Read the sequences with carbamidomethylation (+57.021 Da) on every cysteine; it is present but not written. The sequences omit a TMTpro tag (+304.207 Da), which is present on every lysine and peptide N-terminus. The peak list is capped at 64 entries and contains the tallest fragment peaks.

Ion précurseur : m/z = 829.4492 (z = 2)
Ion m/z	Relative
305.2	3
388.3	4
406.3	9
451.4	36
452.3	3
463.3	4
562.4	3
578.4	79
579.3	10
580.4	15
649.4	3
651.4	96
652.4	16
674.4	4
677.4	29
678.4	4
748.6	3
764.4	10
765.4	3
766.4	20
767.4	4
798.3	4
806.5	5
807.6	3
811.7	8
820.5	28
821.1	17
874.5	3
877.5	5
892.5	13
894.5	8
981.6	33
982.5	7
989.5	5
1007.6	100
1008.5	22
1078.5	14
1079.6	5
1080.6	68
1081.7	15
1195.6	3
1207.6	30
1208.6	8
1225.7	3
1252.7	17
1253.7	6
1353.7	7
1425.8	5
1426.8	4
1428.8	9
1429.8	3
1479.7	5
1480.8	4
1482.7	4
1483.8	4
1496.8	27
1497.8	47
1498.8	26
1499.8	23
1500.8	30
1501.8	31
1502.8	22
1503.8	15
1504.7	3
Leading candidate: TGDVSQDAEK
Confidence: secure, 99%
Competing matches: n/a
Modifications: only the fixed ones
Error: +1.4 ppm
Share of listed intensity explained: 70%
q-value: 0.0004
Protein: Afamin (Afm, P36953)
Protein's organism: Rattus norvegicus
Order not shown by the fragments: none
Interpreted peaks:
1007.6 → b7
651.4 → y3
578.4 → b3
1080.6 → y7
451.4 → y1
981.6 → y6
1207.6 → b9
677.4 → b4
820.5 → precursor-H2O 2+
1008.5 → b7 isotope
766.4 → y4
1252.7 → y9
652.4 → y3 isotope
1081.7 → y7 isotope
580.4 → y2
1078.5 → b8
892.5 → b6
764.4 → b5
579.3 → b3 isotope
406.3 → b1
1208.6 → b9 isotope
894.5 → y5
982.5 → y6 isotope
1253.7 → y9 isotope
1079.6 → b8 isotope
989.5 → b7-H2O
877.5 → y5-NH3
767.4 → y4 isotope
678.4 → b4 isotope
463.3 → b2
874.5 → b6-H2O
452.3 → y1 isotope
1195.6 → y8
649.4 → a4
748.6 → y4-H2O
765.4 → b5 isotope
562.4 → y2-H2O

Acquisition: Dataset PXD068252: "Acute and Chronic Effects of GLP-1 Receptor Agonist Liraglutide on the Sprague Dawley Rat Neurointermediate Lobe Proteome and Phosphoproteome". Sample from Rattus norvegicus. Peptides were produced with trypsin as the protease. The measurements used Orbitrap Fusion Lumos as the mass spectrometer and CID for fragmentation. Fragments were measured at unit resolution, so match them within 0.5 m/z.